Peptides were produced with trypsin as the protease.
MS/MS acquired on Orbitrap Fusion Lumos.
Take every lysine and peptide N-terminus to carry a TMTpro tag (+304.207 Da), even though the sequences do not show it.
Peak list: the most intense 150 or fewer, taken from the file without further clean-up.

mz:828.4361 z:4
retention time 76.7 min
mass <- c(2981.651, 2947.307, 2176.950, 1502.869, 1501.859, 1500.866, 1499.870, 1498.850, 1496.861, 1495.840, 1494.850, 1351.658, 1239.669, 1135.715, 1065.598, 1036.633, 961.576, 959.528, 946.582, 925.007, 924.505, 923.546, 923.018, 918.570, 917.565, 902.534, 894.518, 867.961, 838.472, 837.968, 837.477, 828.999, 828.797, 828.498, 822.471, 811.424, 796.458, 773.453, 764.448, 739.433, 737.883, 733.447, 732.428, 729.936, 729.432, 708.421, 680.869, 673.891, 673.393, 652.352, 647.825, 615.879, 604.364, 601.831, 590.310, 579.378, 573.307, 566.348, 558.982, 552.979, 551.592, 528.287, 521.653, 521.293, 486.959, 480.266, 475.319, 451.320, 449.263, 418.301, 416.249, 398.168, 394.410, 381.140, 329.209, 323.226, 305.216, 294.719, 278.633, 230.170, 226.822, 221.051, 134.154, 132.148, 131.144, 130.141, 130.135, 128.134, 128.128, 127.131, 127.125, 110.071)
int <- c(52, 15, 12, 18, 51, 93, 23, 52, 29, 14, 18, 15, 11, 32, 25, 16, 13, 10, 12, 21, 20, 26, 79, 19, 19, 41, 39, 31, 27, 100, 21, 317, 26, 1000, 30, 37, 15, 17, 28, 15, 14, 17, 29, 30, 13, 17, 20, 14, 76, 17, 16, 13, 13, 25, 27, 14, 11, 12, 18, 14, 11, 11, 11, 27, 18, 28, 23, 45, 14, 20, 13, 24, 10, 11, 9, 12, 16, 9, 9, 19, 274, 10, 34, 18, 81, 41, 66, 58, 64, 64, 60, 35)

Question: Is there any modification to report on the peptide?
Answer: No, there is none to report.

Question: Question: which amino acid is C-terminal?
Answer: K = lysine.

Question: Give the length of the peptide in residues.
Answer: Residue count: 24.

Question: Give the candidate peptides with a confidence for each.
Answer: AVEQVAYHTGNFLLIGNGYHNEQK (0.90)

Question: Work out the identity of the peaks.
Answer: 110.071 imm(H), 127.125 tag reporter, 127.131 tag reporter, 128.128 tag reporter, 128.134 tag reporter, 130.135 tag reporter, 130.141 tag reporter, 131.144 tag reporter, 132.148 tag reporter, 134.154 tag reporter, 305.216 whole tag, 451.320 y1, 475.319 b2, 480.266 y5²⁺, 579.378 y2, 590.310 y7²⁺, 601.831 b8²⁺, 604.364 b3, 652.352 b9²⁺, 680.869 b10²⁺, 708.421 y3, 732.428 b4, 737.883 b11²⁺, 811.424 b12²⁺, 822.471 y4, 867.961 b13²⁺, 902.534 b6, 924.505 b14²⁺, 925.007 b14²⁺+i, 959.528 y5, 1065.598 b7

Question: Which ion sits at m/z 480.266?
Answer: m/z 480.266 corresponds to y5²⁺, i.e. the last 5 residues (HNEQK), charge 2+.